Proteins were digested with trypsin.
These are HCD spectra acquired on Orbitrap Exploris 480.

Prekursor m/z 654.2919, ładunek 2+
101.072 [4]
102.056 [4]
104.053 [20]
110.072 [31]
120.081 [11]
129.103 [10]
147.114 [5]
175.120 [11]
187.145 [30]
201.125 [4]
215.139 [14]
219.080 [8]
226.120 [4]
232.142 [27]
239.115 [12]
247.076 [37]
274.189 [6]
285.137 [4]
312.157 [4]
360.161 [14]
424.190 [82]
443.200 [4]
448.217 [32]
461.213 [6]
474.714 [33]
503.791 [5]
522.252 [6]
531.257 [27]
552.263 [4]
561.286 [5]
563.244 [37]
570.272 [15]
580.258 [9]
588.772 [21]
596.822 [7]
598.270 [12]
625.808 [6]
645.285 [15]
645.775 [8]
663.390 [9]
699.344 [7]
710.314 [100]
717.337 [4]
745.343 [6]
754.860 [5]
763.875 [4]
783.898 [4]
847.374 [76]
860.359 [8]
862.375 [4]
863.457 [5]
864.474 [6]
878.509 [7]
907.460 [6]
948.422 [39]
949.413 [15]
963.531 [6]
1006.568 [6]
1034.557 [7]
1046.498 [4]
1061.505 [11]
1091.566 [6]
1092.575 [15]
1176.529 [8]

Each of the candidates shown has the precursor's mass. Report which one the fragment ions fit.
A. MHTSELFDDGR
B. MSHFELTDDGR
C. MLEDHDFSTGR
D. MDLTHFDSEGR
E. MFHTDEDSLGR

It is D, MDLTHFDSEGR.

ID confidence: high
Annotated peaks:
* 102.056 = Imm-E
* 104.053 = Imm-M
* 110.072 = Imm-H
* 120.081 = Imm-F
* 175.120 = y1
* 187.145 = int LT-CO
* 215.139 = int LT
* 219.080 = a2
* 232.142 = y2
* 239.115 = int TH
* 247.076 = b2
* 285.137 = int HF
* 360.161 = b3
* 424.190 = y7^2
* 443.200 = b4-H2O
* 448.217 = y4
* 461.213 = b4
* 474.714 = y8^2
* 522.252 = y9-H2O^2
* 531.257 = y9^2
* 563.244 = y5
* 570.272 = a5
* 580.258 = b5-H2O
* 588.772 = y10^2
* 598.270 = b5
* 645.285 = precursor-H2O^2
* 645.775 = precursor-NH3^2
* 710.314 = y6
* 717.337 = a6
* 745.343 = b6
* 847.374 = y7
* 860.359 = b7
* 948.422 = y8
* 1061.505 = y9
* 1176.529 = y10